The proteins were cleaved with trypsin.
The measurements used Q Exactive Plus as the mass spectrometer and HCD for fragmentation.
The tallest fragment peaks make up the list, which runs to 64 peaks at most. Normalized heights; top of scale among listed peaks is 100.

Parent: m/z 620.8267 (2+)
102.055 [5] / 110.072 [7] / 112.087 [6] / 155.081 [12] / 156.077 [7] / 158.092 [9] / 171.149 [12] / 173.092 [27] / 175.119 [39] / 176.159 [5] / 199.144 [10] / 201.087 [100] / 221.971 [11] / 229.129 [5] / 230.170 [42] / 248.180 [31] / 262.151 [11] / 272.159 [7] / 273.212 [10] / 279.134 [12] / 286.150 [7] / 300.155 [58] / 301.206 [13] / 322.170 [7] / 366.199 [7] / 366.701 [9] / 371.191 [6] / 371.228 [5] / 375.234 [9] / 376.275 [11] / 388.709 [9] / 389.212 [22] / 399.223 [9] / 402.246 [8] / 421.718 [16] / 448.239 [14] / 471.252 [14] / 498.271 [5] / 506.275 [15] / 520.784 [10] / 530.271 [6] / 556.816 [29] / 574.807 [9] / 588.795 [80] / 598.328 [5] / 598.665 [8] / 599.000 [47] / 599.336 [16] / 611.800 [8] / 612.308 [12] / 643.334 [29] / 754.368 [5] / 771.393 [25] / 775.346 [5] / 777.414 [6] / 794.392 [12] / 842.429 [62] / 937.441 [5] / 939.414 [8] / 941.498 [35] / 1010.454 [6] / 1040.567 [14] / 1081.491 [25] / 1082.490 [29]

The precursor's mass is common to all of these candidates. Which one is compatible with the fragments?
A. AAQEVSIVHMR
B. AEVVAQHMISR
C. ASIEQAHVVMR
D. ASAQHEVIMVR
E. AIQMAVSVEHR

Which one? B, AEVVAQHMISR. The b and y ion matches total 1 for A, 16 for B, 2 for C, 2 for D and 2 for E.

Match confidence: 0.99
Peak labels:
| m/z | ion |
|---|---|
| 175.119 | y1 |
| 262.151 | y2 |
| 375.234 | y3 |
| 506.275 | y4 |
| 643.334 | y5 |
| 322.170 | y5^2 |
| 771.393 | y6 |
| 842.429 | y7 |
| 421.718 | y7^2 |
| 941.498 | y8 |
| 471.252 | y8^2 |
| 1040.567 | y9 |
| 520.784 | y9^2 |
| 201.087 | b2 |
| 300.155 | b3 |
| 399.223 | b4 |
| 158.092 | y1-NH3 |
| 754.368 | y6-NH3 |
| 173.092 | a2 |
| 272.159 | a3 |
| 371.228 | a4 |
| 612.308 | p-NH3^2 |
| 171.149 | internal-VV-CO |
| 199.144 | internal-VV |
| 102.055 | imm(E) |
| 110.072 | imm(H) |
| 112.087 | imm(R-NH3) |